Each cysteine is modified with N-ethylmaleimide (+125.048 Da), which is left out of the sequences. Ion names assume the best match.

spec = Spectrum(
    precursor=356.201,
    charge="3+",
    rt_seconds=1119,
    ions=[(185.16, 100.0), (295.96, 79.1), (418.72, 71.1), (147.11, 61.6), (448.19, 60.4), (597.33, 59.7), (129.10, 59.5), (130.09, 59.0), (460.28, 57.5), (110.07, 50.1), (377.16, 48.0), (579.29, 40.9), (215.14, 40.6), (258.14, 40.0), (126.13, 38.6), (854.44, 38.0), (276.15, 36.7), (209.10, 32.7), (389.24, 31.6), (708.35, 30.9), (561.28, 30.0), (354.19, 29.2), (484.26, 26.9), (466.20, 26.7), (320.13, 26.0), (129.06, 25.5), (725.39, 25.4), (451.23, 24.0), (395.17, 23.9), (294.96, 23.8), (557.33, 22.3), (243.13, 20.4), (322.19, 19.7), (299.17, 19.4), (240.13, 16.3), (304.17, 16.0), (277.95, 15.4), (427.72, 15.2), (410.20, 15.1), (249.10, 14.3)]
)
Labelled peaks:
mz,ion
147.11,y1
276.15,y2
389.24,y3
460.28,y4
597.33,y5
299.17,y5^2+
725.39,y6
854.44,y7
427.72,y7^2+
484.26,y8^2+
129.10,y1-18
130.09,y1-17
258.14,y2-18
354.19,y6-18^2+
418.72,y7-18^2+
185.16,a2
209.10,HA internal
215.14,IE-28 internal
243.13,IE internal
322.19,HAI internal
377.16,EQH-18 internal
395.17,EQH internal
451.23,HAIE internal
466.20,EQHA internal
110.07,H immonium
Likeliest peptide: VIEQHAIEK (confidence 99%)
Mods: none | Molecular formula: C47H79N13O15 | Monoisotopic mass: 1065.5819 Da | Explained intensity: 69% | Backbone bonds with an ion: 8 of 8 | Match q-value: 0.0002 | Order not fixed by the main ion series: none

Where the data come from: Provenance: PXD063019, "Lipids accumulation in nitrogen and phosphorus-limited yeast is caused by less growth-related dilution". Species listed for the study: Yarrowia lipolytica and Rhodotorula toruloides. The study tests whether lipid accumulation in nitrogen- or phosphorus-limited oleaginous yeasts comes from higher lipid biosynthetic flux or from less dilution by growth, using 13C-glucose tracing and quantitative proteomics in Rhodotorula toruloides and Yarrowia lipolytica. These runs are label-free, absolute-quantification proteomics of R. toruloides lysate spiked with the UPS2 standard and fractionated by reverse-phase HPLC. The sample: strain: IFO0880; material: cells; method: label-free data-dependent acquisition, Orbitrap Fusion Lumos. Cleavage enzyme: trypsin. Fragmentation was carried out by HCD.